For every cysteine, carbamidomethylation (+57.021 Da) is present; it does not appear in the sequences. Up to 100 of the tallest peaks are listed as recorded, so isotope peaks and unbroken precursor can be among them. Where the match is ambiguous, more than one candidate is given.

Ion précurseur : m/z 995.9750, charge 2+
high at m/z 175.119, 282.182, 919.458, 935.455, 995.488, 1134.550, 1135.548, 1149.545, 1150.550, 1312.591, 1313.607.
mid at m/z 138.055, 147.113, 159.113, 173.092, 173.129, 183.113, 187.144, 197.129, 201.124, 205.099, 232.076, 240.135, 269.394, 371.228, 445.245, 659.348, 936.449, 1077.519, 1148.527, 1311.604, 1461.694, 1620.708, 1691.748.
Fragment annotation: 1313.607 y12, 282.182 b3-18, 1150.550 y11, 935.455 y8, 175.119 y1, 1620.708 y14, 659.348 y6, 1691.748 y15, 201.124 b2, 173.129 a2, 232.076 internal AC, 371.228 b4, 183.113 b2-18
Putative peptide: LSVACFYGGTP[Oxidation]YGGQIER (confidence 0.30)

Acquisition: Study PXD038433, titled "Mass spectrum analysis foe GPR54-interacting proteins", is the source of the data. The sample under study is from Mus musculus. The sample: strain: RAW264.7; material: macrophage cell line whole-cell lysate; time: 20 minutes; extract: anti-Gpr54 immunoprecipitation, on-bead tryptic digest. The proteins were cleaved with trypsin. Instrument: Q Exactive, HCD.